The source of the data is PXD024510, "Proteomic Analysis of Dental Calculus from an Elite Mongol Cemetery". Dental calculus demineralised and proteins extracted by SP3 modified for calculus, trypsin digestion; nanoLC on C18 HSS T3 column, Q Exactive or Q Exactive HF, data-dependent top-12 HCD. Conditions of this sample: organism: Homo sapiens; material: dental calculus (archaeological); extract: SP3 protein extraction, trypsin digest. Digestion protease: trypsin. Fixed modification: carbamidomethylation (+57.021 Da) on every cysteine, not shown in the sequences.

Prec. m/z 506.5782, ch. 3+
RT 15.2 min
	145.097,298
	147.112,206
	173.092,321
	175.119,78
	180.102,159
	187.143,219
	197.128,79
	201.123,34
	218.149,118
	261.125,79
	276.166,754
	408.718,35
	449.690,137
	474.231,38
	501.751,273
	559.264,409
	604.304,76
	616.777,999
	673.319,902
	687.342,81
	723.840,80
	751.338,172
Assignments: 616.777 is y11²⁺; 673.319 is y12²⁺; 559.264 is y10²⁺; 173.092 is b2; 145.097 is y3²⁺; 501.751 is y9²⁺; 147.112 is y1; 218.149 is y2; 723.840 is y13²⁺; 408.718 is y7²⁺; 201.123 is y2-NH3
Sequences that fit:
1) ATLDDADQNREAAK, 0.99
Molecular formula: C60H100N20O26 | Theoretical neutral mass: 1516.7118 Da | Precursor error: +0.7 ppm | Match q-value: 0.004 | Precursor neutral mass: 1516.713 Da